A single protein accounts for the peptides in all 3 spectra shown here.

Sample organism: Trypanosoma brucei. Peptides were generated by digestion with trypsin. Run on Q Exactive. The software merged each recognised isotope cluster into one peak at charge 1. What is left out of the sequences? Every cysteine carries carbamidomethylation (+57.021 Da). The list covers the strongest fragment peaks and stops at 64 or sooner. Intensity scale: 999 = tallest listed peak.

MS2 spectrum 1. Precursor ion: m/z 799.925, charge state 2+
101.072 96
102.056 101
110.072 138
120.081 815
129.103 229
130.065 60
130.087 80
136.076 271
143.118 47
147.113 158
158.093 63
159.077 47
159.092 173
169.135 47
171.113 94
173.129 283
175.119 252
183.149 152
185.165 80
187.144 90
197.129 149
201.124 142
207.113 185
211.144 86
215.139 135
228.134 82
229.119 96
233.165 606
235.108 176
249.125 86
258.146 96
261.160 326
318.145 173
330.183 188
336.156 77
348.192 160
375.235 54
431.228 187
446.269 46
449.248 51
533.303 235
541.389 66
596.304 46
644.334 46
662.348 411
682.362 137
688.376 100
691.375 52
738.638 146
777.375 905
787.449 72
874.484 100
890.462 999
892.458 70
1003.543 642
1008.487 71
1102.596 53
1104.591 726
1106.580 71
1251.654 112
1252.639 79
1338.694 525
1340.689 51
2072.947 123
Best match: LFSFTLIDESASIR, probability 0.99
Labelled peaks: y1 at 175.12 | y3 at 375.24 | y4 at 446.27 | y5 at 533.30 | y6 at 662.35 | y7 at 777.38 | y8 at 890.46 | y9 at 1003.54 | y10 at 1104.59 | y11 at 1251.65 | y12 at 1338.69 | b2 at 261.16 | b3 at 348.19 | b5 at 596.30 | y1-17 at 158.09 | y6-18 at 644.33 | b3-18 at 330.18 | b6-18 at 691.38 | a2 at 233.17 | int(SA) at 159.08 | int(SI-28) at 173.13 | int(TL-28) at 187.14 | int(TL-18) at 197.13 | int(SI) at 201.12 | int(FS-28) at 207.11 | int(TL) at 215.14 | int(ID) at 229.12 | int(FS) at 235.11 | int(FT) at 249.13 | int(SFT-18) at 318.15 | int(SFT) at 336.16 | imm E at 102.06 | imm F at 120.08

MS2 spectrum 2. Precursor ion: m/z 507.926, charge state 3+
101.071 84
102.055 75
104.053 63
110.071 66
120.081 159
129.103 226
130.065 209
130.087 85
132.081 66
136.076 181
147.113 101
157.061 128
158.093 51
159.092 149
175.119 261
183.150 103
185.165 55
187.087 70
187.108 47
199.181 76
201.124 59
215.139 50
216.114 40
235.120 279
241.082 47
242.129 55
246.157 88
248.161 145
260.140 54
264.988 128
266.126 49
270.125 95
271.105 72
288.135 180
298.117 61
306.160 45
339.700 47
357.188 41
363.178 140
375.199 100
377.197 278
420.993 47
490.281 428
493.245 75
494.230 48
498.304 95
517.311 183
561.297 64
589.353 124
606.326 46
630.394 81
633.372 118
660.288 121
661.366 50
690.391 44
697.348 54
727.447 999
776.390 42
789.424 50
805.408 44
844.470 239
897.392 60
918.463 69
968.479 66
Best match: EWPHQPGTVLAMR, probability 0.99
Labelled peaks: y1 at 175.12 | y2 at 306.16 | y3 at 377.20 | y4 at 490.28 | y5 at 589.35 | y6 at 690.39 | y8 at 844.47 | y1-17 at 158.09 | b2-18 at 298.12 | b5-18 at 660.29 | a1 at 102.06 | a2 at 288.14 | int(PHQ) at 363.18 | imm Q at 101.07 | imm M at 104.05 | imm H at 110.07 | imm W at 159.09

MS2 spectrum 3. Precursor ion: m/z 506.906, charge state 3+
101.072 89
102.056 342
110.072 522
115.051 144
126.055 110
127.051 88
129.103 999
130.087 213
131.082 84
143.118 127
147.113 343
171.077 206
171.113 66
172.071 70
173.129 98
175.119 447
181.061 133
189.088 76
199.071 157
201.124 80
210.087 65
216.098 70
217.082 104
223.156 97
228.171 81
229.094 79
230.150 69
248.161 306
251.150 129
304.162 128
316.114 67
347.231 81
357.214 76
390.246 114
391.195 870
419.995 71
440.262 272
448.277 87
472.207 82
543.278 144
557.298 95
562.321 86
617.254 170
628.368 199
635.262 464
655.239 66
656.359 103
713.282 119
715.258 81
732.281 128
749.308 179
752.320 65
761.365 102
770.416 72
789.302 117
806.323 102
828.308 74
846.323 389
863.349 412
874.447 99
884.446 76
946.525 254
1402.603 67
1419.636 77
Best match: VKEEGLGGNEDSER, probability 0.99
Labelled peaks: y1 at 175.12 | y2 at 304.16 | y3 at 391.20 | y5 at 635.26 | y6 at 749.31 | y7 at 806.32 | y8 at 863.35 | y13 at 1419.64 | b2 at 228.17 | b3 at 357.21 | b5 at 543.28 | b6 at 656.36 | b9 at 884.45 | y5-18 at 617.25 | y6-17 at 732.28 | y7-17 at 789.30 | y8-17 at 846.32 | y13-17 at 1402.60 | a6 at 628.37 | int(GGN) at 229.09 | int(EEG) at 316.11 | imm E at 102.06

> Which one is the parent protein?
Replication protein A subunit (Tb11.01.0870, Q384B5).

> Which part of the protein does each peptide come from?
LFSFTLIDESASIR (47-60), EWPHQPGTVLAMR (194-206), VKEEGLGGNEDSER (406-419).

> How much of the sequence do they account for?
Residues covered: 41; residues in the protein: 463; coverage: 9%.